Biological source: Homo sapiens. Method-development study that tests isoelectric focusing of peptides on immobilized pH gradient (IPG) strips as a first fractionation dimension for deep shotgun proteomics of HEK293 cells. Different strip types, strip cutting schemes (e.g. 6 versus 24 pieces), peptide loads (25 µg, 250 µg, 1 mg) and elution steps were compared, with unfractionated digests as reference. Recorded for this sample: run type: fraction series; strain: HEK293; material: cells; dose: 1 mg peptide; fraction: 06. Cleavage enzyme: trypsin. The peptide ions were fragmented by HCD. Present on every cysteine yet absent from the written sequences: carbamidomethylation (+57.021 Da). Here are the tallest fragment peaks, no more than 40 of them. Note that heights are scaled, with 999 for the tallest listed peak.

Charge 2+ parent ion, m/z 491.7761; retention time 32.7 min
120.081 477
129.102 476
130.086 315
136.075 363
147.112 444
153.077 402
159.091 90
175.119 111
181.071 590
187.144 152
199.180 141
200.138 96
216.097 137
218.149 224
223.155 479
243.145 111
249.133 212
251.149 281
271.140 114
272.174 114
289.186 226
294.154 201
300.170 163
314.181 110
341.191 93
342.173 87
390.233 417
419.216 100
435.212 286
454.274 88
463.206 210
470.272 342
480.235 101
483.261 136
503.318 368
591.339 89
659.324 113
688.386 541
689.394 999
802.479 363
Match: [Carbamyl]-HIWITAAK [near certain]
Calculated mass: 981.5396 Da
Explained intensity: 55%
Protein match: Pre-mRNA-processing factor 6 (PRPF6, O94906)
Residues: 465-472
Protein's organism: Homo sapiens
Neutral mass: 981.538 Da
Order not shown by the fragments: none
Annotation: 689.394 = y_6+; 181.071 = b_1+; 129.102 = y_1-H2O+; 147.112 = y_1+; 390.233 = y_4+; 153.077 = a_1+; 503.318 = y_5+; 802.479 = y_7+; 130.086 = y_1-NH3+; 289.186 = y_3+; 218.149 = y_2+; 294.154 = b_2+; 300.170 = internal-IW; 483.261 = prec-NH3++; 272.174 = internal-IW-CO; 480.235 = b_3+; 200.138 = y_2-H2O+; 159.091 = immonium W